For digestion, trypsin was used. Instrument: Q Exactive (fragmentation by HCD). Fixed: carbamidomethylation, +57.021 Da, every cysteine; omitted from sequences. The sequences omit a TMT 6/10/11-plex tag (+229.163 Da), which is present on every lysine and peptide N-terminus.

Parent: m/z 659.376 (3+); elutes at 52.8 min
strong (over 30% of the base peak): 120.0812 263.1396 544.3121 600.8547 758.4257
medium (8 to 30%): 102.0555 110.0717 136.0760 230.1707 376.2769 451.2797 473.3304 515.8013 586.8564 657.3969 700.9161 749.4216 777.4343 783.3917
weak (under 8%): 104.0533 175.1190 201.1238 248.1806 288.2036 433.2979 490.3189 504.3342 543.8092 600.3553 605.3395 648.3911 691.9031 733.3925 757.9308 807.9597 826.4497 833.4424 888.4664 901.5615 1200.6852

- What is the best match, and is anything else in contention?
  KAQDEGLLSDVVPF, confident

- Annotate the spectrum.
  102.0555: imm E | 120.0812: imm F | 201.1238: internal LS | 230.1707: tag ion | 263.1396: y2 | 451.2797: b4(2+) | 515.8013: b5(2+) | 544.3121: b6(2+) | 600.8547: b7(2+) | 648.3911: b8-H2O(2+) | 657.3969: b8(2+) | 691.9031: b9-H2O(2+) | 700.9161: b9(2+) | 749.4216: b10-H2O(2+) | 758.4257: b10(2+) | 807.9597: b11(2+)

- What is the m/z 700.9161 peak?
  The m/z 700.9161 peak is b9(2+), meaning the first 9 residues (KAQDEGLLS), charge 2+.

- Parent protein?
  Trifunctional enzyme subunit beta, mitochondrial (HADHB, P55084), residues 254 to 267.

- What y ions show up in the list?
  y2.